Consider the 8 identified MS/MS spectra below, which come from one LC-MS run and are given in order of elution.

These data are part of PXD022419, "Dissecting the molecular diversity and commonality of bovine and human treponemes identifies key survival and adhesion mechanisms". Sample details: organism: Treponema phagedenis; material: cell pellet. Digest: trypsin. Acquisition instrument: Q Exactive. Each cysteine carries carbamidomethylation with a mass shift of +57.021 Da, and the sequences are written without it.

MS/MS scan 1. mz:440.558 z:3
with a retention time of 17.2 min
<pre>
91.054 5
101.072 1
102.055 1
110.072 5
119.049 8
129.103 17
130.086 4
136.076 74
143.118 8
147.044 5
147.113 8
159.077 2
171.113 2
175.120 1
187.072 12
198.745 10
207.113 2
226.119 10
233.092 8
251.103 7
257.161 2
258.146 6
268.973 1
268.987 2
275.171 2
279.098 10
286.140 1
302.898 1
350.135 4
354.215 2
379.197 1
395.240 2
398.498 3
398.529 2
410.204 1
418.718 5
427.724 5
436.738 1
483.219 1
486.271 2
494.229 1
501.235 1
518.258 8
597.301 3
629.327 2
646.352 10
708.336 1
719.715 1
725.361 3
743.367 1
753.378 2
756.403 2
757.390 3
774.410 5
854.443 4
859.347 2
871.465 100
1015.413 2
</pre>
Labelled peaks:
- y1, 147.113
- y2, 275.171
- y4, 518.258
- y5, 646.352
- y6, 774.410
- y7, 871.465
- b2, 279.098
- b3, 350.135
- y1-18, 129.103
- y1-17, 130.086
- y2-18, 257.161
- y2-17, 258.146
- y4-17, 501.235
- y5-17, 629.327
- y6-18, 756.403
- y6-17, 757.390
- y6-17^2, 379.197
- y7-17, 854.443
- y7-17^2, 427.724
- a2, 251.103
- int. AV-28, 143.118
- int. DA-28, 159.077
- int. AV, 171.113
- int. DA, 187.072
- int. PQ, 226.119
- int. DAV, 286.140
- int. PQK, 354.215
- int. PQKNE, 597.301
- int. PQKNEQ, 725.361
- imm. Q, 101.072
- imm. E, 102.055
- imm. Y, 136.076
Proposed peptide: YDAVPQKNEQK
Confidence in the match: very strong

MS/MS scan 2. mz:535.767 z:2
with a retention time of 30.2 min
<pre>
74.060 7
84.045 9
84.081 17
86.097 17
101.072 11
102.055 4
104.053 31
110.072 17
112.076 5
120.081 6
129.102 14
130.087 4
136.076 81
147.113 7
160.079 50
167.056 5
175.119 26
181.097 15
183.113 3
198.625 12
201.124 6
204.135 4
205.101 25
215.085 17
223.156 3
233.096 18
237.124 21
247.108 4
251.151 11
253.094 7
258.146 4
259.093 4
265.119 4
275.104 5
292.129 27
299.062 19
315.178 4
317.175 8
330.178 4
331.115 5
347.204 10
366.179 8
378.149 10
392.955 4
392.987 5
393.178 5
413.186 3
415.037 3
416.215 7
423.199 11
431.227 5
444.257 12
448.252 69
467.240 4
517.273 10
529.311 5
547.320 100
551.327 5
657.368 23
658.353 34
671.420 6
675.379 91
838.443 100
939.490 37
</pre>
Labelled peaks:
- y1, 175.119
- y3, 347.204
- y4, 448.252
- y5, 547.320
- y6, 675.379
- y7, 838.443
- y8, 939.490
- b2, 233.096
- y3-17, 330.178
- y4-17, 431.227
- y5-18, 529.311
- y6-18, 657.368
- y6-17, 658.353
- b2-18, 215.085
- b3-18, 378.149
- a2, 205.101
- int. VT-18, 183.113
- int. VT, 201.124
- int. TY-28, 237.124
- int. TY-18, 247.108
- int. TY, 265.119
- int. YQ, 292.129
- int. TYQ, 393.178
- imm. T, 74.060
- imm. Q-17, 84.045
- imm. Q, 101.072
- imm. M, 104.053
- imm. Y, 136.076
Proposed peptide: MTYQVTATR
Confidence in the match: very strong

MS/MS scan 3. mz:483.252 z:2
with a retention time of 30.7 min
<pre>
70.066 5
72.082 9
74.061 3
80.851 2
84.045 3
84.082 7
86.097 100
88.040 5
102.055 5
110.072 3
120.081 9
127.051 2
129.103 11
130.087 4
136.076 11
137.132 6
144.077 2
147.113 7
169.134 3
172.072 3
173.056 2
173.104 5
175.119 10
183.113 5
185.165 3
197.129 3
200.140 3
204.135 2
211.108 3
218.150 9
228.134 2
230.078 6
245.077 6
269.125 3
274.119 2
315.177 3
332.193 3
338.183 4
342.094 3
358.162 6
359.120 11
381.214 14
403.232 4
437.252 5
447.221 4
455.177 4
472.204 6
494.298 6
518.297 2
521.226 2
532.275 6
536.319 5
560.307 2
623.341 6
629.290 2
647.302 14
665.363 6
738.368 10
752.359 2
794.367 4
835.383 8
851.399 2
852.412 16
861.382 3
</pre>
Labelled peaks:
- y1, 147.113
- y2, 218.150
- y3, 381.214
- y4, 494.298
- y5, 623.341
- y6, 738.368
- y7, 852.412
- b2, 228.134
- b4, 472.204
- y1-18, 129.103
- y1-17, 130.087
- y7-17, 835.383
- b2-17, 211.108
- b4-17, 455.177
- a2, 200.140
- int. ND, 230.078
- int. DE, 245.077
- int. DEL, 358.162
- int. NDE, 359.120
- int. DELY, 521.226
- imm. E-18, 84.045
- imm. K-17, 84.082
- imm. L/I, 86.097
- imm. D, 88.040
- imm. E, 102.055
- imm. Y, 136.076
Proposed peptide: INDELYAK
Confidence in the match: very strong
Looks chimeric with: NGFDEVER, 2+, precursor 483.22. Ions: b2 172.072, y1 175.119, y3 403.232, y4 532.275, y5 647.302, y6 794.367

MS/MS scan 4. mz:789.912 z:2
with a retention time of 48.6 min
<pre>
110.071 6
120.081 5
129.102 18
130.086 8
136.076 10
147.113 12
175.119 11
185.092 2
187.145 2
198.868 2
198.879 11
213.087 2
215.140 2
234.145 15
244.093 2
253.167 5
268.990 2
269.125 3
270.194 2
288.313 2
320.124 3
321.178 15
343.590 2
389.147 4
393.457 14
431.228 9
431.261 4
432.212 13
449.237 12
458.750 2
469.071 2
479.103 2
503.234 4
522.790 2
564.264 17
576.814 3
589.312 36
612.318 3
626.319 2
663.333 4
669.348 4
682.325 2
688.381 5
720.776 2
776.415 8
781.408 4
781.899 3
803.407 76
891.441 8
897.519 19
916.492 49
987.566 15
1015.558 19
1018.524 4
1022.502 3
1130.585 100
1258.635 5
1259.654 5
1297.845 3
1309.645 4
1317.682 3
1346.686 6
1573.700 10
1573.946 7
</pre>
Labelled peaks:
- y1, 147.113
- y2, 234.145
- y3, 321.178
- y4, 449.237
- y5, 564.264
- y6, 663.333
- y7, 776.415
- y8, 891.441
- y12, 1309.645
- b2, 270.194
- b5, 589.312
- b6, 688.381
- b7, 803.407
- b8, 916.492
- b8^2, 458.750
- b9, 1015.558
- b10, 1130.585
- b11, 1258.635
- y1-18, 129.102
- y1-17, 130.086
- y4-18, 431.228
- y4-17, 432.212
- b2-17, 253.167
- a9, 987.566
- precursor-17^2, 781.408
- int. DQ, 244.093
- int. GFD, 320.124
- imm. F, 120.081
Proposed peptide: LRGFDVDLVDQSSK
Confidence in the match: very strong

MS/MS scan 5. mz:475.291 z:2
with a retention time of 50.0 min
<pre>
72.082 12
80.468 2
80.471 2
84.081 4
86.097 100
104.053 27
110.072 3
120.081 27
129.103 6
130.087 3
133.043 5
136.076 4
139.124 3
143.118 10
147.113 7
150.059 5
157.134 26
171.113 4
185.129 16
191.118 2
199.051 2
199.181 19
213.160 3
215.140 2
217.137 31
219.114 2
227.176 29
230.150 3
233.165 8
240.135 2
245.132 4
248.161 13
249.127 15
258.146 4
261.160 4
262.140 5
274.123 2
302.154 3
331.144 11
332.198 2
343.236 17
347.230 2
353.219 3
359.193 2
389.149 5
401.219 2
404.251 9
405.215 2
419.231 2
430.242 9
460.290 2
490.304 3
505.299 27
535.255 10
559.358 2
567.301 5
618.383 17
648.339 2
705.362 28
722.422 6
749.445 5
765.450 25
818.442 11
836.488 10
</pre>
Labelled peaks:
- y1, 147.113
- y2, 248.161
- y3, 347.230
- y4, 404.251
- y5, 505.299
- y6, 618.383
- y7, 765.450
- y8, 836.488
- b2, 185.129
- b3, 332.198
- y1-18, 129.103
- y1-17, 130.087
- y2-18, 230.150
- a2, 157.134
- int. AF-28, 191.118
- int. LT, 215.140
- int. AF, 219.114
- int. FL-28, 233.165
- int. TGV-18, 240.135
- int. TGV, 258.146
- int. FL, 261.160
- int. TGVT, 359.193
- int. FLTG, 419.231
- imm. V, 72.082
- imm. K-17, 84.081
- imm. L/I, 86.097
- imm. F, 120.081
Proposed peptide: LAFLTGVTK
Confidence in the match: very strong
Looks chimeric with: MLGLCLDK, 2+, precursor 475.25. Ions: b2 245.132, y2 262.140, b3 302.154, y4 535.255, y5 648.339, y6 705.362, y7 818.442

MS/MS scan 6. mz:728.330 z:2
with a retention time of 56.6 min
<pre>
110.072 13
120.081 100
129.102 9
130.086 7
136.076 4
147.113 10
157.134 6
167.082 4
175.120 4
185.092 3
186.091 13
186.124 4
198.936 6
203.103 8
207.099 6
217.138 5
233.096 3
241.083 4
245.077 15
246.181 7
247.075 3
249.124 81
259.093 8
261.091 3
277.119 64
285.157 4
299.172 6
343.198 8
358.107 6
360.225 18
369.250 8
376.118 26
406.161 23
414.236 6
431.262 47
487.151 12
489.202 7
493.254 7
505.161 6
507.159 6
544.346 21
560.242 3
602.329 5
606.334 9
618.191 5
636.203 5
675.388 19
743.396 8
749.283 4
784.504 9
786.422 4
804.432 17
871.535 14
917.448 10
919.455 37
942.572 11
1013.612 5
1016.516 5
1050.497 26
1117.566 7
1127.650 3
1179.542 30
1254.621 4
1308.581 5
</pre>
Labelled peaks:
- y1, 147.113
- y2, 246.181
- y3, 360.225
- y4, 431.262
- y5, 544.346
- y6, 675.388
- y7, 804.432
- y8, 919.455
- y9, 1050.497
- y10, 1179.542
- y11, 1308.581
- b2, 277.119
- b3, 406.161
- y1-18, 129.102
- y1-17, 130.086
- y3-17, 343.198
- y4-17, 414.236
- y7-18, 786.422
- a2, 249.124
- int. EM-28, 233.096
- int. EE-18, 241.083
- int. DE, 245.077
- int. MD, 247.075
- int. EE, 259.093
- int. EM, 261.091
- int. ANV, 285.157
- int. IAN, 299.172
- int. EMD-18, 358.107
- int. EMD, 376.118
- int. DEMI, 489.202
- int. EEMD, 505.161
- int. MDEM, 507.159
- imm. F, 120.081
Proposed peptide: FEEMDEMIANVK
Confidence in the match: very strong
Looks chimeric with: EAQNAASGIVNLIR, 2+, precursor 728.40. Ions: y1 175.120, y7 784.504, y8 871.535, y9 942.572, y10 1013.612, y11 1127.650

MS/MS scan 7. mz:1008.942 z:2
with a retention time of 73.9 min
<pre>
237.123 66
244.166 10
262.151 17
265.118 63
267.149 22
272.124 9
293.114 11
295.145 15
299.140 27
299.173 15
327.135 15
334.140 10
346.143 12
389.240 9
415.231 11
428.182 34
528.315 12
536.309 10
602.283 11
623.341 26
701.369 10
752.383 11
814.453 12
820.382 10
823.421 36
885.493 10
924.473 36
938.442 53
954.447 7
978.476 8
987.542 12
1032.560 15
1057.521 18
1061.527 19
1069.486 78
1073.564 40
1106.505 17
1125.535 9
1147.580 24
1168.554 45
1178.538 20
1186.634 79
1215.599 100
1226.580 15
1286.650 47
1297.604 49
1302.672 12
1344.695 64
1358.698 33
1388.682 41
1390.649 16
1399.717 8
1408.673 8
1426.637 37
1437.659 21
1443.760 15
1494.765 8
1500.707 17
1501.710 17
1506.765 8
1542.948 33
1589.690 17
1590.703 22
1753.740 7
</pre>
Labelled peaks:
- y3, 389.240
- y4, 536.309
- y5, 623.341
- y6, 752.383
- y7, 823.421
- y8, 938.442
- y9, 1069.486
- y10, 1168.554
- y11, 1297.604
- y12, 1426.637
- b2, 265.118
- b3, 428.182
- a2, 237.123
- int. VMD, 346.143
Proposed peptide: TYYYEEVMDAESFLEK
Confidence in the match: very strong

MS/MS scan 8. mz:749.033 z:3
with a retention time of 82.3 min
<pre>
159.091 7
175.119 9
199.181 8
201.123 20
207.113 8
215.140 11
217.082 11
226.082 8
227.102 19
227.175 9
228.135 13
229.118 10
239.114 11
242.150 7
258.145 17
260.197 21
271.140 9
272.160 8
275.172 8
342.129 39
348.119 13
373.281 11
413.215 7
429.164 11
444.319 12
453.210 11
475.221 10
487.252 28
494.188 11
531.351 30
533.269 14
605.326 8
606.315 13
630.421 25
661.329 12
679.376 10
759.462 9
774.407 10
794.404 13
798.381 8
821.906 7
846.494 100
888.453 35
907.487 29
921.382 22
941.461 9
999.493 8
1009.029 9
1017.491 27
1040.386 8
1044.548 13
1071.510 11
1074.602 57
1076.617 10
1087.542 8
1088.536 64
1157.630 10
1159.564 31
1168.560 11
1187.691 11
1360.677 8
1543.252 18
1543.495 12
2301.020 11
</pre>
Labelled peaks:
- y2, 260.197
- y3, 373.281
- y4, 444.319
- y5, 531.351
- y6, 630.421
- y7, 759.462
- y8, 846.494
- y10, 1074.602
- y11, 1187.691
- b3-18, 348.119
- b9-18, 1040.386
- int. VSA, 258.145
- int. SAI, 272.160
- int. PED, 342.129
- int. PEDS, 429.164
Proposed peptide: DSYPEDSTYIDLSEVSAILK
Confidence in the match: strong
Looks chimeric with: LEYTVIGVNVAAENLQAAESR, 3+, precursor 749.73. Ions: y1 175.119, y5 533.269, b5 606.315, y6 661.329, y7 774.407, y8 888.453, y9 1017.491, y10 1088.536, y11 1159.564